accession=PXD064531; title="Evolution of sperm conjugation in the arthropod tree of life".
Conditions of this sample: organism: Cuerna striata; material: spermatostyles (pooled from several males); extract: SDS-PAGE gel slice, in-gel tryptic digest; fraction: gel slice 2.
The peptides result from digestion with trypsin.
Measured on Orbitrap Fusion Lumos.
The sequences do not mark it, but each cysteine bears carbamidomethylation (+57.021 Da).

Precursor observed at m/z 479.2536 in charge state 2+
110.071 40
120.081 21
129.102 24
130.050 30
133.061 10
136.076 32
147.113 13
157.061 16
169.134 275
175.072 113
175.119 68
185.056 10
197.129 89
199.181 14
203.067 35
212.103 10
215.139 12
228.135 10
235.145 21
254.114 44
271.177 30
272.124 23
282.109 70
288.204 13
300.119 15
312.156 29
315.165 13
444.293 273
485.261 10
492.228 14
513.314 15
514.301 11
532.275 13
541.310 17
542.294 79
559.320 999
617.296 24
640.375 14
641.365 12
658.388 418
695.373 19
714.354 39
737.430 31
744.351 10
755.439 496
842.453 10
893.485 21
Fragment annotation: y1 at 175.119 | y2 at 288.204 | y4 at 444.293 | y5 at 559.320 | y6 at 658.388 | y7 at 755.439 | b2 at 203.067 | b3 at 300.119 | y2-NH3 at 271.177 | y5-NH3 at 542.294 | y6-NH3 at 641.365 | b2-H2O at 185.056 | b3-H2O at 282.109 | a2 at 175.072 | a3 at 272.124 | int. PV-CO at 169.134 | int. PV at 197.129 | int. PVN(+0.98) at 312.156
Sequence: DSPVN(+0.98)GVIR
Confidence: 99%
Modifications: deamidation on N5
Molecular formula: C40H68N12O15
Calculated mass: 956.4927 Da
Error: -0.1 ppm
Share of listed intensity explained: 85%
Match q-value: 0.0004
Order not fixed by the main ion series: D1-S2, G6-V7